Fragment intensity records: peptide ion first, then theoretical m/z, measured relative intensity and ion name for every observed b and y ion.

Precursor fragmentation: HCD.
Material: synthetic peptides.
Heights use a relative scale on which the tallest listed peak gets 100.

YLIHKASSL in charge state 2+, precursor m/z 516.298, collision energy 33
110.0706 (14) imm(H) | 132.1019 (14) y_1 | 219.1339 (18) y_2 | 277.1547 (76) b_2 | 306.1660 (2) y_3 | 321.6821 (39) y_6++ | 378.2242 (50) y_7++ | 390.2387 (2) b_3 | 407.2345 (2) b_7++ | 434.7662 (24) y_8++ |
450.7505 (3) b_8++ | 505.2980 (57) y_5 | 527.2977 (7) b_4 | 642.3569 (100) y_6 | 655.3926 (6) b_5 | 726.4297 (8) b_6 | 755.4410 (67) y_7 | 813.4617 (5) b_7 | 868.5251 (11) y_8 | 900.4938 (3) b_8

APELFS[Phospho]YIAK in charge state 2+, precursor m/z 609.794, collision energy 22
147.1128 (15) y_1 | 169.0972 (16) b_2 | 218.1499 (17) y_2 | 298.1397 (27) b_3 | 411.2238 (17) b_4 | 558.2922 (10) b_5 | 574.2754 (100) y_9++ | 661.2957 (11) y_5 | 808.3641 (21) y_6 | 921.4481 (16) y_7 |
1050.4907 (23) y_8